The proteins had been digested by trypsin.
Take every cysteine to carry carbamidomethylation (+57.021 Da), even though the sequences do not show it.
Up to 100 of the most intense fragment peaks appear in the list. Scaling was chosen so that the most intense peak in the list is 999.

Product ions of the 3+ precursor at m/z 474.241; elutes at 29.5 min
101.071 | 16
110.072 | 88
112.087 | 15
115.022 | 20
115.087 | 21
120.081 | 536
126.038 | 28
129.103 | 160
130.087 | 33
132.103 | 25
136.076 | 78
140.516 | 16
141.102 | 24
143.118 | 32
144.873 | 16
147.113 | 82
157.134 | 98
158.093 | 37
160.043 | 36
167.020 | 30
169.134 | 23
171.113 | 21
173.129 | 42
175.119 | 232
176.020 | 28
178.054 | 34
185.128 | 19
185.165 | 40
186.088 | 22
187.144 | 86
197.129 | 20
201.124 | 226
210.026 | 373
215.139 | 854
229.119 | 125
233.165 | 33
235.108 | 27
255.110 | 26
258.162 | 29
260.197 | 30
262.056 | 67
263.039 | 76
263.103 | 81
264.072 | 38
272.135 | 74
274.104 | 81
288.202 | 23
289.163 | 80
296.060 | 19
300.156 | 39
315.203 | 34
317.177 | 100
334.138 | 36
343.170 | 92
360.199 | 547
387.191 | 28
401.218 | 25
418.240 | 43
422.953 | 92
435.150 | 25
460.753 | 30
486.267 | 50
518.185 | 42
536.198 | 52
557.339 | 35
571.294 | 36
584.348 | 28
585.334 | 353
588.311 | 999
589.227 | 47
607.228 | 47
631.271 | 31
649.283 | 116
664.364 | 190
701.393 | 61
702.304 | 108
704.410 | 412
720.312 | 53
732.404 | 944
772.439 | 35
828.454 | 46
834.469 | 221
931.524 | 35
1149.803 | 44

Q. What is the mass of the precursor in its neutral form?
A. It is 1419.701 Da, since (m/z − 1.00728) × 3 gives that value.

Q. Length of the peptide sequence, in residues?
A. The peptide has 13 residues.

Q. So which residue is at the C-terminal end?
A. Arginine [R].

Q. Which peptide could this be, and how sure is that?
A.
1. LTGDFDALDIANR | firm

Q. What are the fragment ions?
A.
mz,ion
112.09,imm(R-NH3)
120.08,imm(F)
157.13,int. AL-CO
158.09,y(1)-NH3
175.12,y(1)
185.13,int. AL
186.09,int. AN
187.14,a(2)
197.13,b(2)-H2O
201.12,int. LD-CO
215.14,b(2)
229.12,int. LD
235.11,int. DF-CO
263.10,int. DF
272.14,y(2)-NH3
274.10,int. TGD
289.16,y(2)
300.16,int. DAL
334.14,int. FDA
343.17,y(3)-NH3
360.20,y(3)
387.19,b(4)
435.15,int. GDFD
588.31,y(5)
631.27,b(6)-H2O
649.28,b(6)
701.39,y(6)
702.30,b(7)-H2O
772.44,y(7)

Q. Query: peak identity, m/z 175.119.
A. For m/z 175.119, the assignment is y(1): the last residue (R), charge 1+.

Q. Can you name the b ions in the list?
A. b2, b4 and b6.

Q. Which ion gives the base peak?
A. The ion y(5) gives the peak at m/z 588.311; it corresponds to the last 5 residues (DIANR), charge 1+.

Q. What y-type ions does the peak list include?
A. y1, y2, y3, y5, y6 and y7.